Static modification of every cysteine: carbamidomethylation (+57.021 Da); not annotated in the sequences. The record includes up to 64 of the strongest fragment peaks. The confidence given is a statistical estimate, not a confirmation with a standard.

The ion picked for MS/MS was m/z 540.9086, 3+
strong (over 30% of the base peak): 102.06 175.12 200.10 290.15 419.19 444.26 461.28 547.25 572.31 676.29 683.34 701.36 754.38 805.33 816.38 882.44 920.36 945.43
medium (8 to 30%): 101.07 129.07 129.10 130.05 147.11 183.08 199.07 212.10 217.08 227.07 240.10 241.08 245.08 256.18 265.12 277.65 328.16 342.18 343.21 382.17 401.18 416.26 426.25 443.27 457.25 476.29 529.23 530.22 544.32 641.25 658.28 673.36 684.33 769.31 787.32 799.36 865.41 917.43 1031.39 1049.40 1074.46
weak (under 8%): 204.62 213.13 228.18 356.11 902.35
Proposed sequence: RVSTQEDEEQEN[Deamidated]R
Reliability: 99%
Molecular formula: C62H101N21O30
Theoretical neutral mass: 1619.7023 Da
Error: +1.0 ppm
Explained intensity: 76%
Protein's organism: Homo sapiens
Observed mass: 1619.704 Da
Stretches of unproven order: R1-V2
Assigned peaks:
101.07	imm. Q
102.06	imm. E
175.12	y1
217.08	int(ED-CO)
227.07	int(ED-H2O)
228.18	a2
245.08	int(ED)
256.18	b2
265.12	y4-H2O++
277.65	b5-H2O++
290.15	y2
342.18	b6-H2O++
343.21	b3
401.18	y3-H2O
416.26	a4
419.19	y3
426.25	b4-H2O
444.26	b4
529.23	y4-H2O
530.22	y4-NH3
544.32	a5
547.25	y4
572.31	b5
658.28	y5-H2O
673.36	a6
676.29	y5
683.34	b6-H2O
684.33	b6-NH3
701.36	b6
787.32	y6-H2O
799.36	b7-NH3
805.33	y6
816.38	b7
902.35	y7-H2O
917.43	a8
920.36	y7
945.43	b8
1031.39	y8-H2O
1049.40	y8
1074.46	b9

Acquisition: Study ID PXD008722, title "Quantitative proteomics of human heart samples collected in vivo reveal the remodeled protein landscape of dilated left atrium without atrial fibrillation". This one is from Homo sapiens. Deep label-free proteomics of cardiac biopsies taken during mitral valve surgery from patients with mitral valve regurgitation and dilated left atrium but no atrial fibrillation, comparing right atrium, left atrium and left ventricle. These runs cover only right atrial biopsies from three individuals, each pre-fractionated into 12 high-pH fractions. Experimental condition: material: right atrium biopsy; clinical group: mitral valve regurgitation; fraction: 2. The proteins were cleaved with trypsin. Setup: Q Exactive, HCD.